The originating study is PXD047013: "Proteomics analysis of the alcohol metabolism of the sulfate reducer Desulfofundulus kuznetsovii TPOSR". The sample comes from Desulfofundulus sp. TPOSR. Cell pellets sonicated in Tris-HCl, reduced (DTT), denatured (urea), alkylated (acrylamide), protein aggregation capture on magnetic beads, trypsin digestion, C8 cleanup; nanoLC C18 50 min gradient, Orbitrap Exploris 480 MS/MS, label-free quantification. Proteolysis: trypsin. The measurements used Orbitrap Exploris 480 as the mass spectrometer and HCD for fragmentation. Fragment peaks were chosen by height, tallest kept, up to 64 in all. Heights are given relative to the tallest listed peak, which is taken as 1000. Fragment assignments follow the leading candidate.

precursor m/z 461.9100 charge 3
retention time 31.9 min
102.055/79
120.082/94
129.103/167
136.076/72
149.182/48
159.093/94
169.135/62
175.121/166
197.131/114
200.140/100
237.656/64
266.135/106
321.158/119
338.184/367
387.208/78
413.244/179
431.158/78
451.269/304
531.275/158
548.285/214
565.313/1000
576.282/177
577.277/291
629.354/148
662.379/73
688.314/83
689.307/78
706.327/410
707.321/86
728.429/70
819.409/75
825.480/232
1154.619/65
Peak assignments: 565.31 -> y4; 706.33 -> b5; 338.18 -> y2; 451.27 -> y3; 577.28 -> b4; 548.29 -> y4-NH3; 175.12 -> y1; 321.16 -> y2-NH3; 159.09 -> imm W; 120.08 -> imm F; 688.31 -> b5-H2O; 102.06 -> imm E; 431.16 -> internal WDE; 819.41 -> b6; 136.08 -> imm Y
Matches:
1. KFWDEINIYR (0.99)
Precursor mass error: +7.1 ppm; Matched intensity: 63%; Cleavages seen: 6 of 9; Source protein: Isoleucine--tRNA ligase (ileS, A0A1M6CHS0); Residues: 29-38; Neutral mass: 1382.708 Da; Residues the ladder does not order: K1-D4